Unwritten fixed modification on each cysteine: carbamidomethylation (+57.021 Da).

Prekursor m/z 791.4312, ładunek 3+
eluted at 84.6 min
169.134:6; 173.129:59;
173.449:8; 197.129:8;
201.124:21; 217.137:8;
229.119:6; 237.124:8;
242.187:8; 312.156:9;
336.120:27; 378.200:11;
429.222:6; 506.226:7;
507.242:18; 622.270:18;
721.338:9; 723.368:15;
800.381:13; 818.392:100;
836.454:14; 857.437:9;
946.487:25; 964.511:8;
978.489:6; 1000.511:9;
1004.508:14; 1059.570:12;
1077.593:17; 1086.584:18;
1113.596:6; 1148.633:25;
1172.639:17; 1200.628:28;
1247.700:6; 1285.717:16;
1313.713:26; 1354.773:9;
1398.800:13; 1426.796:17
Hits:
1) TVEEIERFPVIIKPVDEGSSK | firm
Calculated mass: 2371.2635 Da
Error: +3.5 ppm
Backbone bonds with an ion: 12 of 20
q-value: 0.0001
Source protein: D-alanine--D-alanine ligase (ddl, D5RBA9)
Position in protein: 116-136
Species: Fusobacterium nucleatum
Order not fixed by the main ion series: T1-V2, E3-R7, P9-V10, G18-S20
Identified fragments:
169.134:6 [int(PV-CO)]; 173.129:59 [a2];
173.449:8 [n/a]; 197.129:8 [int(PV)];
201.124:21 [b2]; 217.137:8 [n/a];
229.119:6 [int(VE)]; 237.124:8 [n/a];
242.187:8 [int(IK)]; 312.156:9 [b3-H2O];
336.120:27 [n/a]; 378.200:11 [y4];
429.222:6 [b7 2+]; 506.226:7 [n/a];
507.242:18 [y5]; 622.270:18 [y6];
721.338:9 [y7]; 723.368:15 [n/a];
800.381:13 [y8-H2O]; 818.392:100 [y8];
836.454:14 [n/a]; 857.437:9 [b7];
946.487:25 [y9]; 964.511:8 [n/a];
978.489:6 [n/a]; 1000.511:9 [n/a];
1004.508:14 [b8]; 1059.570:12 [y10];
1077.593:17 [n/a]; 1086.584:18 [y19 2+];
1113.596:6 [b20 2+]; 1148.633:25 [n/a];
1172.639:17 [a10]; 1200.628:28 [b10];
1247.700:6 [n/a]; 1285.717:16 [a11];
1313.713:26 [b11]; 1354.773:9 [n/a];
1398.800:13 [a12]; 1426.796:17 [b12]
Another precursor seems to contribute: DGYVALQLGFDEKK, 2+, precursor 791.91. Ions: 336.12 b3, 506.23 b5, 723.37 y6, 836.45 y7, 964.51 y8, 1077.59 y9, 1148.63 y10, 1247.70 y11

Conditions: The sample under study is from Fusobacterium nucleatum subsp. nucleatum ATCC 23726. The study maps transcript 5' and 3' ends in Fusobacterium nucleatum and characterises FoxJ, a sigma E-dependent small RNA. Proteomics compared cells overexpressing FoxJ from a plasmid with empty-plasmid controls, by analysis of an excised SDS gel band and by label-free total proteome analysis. Conditions of this sample: strain: ATCC 23726; material: cells; genome: NZ_CP028109.1. The proteins underwent trypsin digestion. Instrument: Orbitrap Fusion, HCD.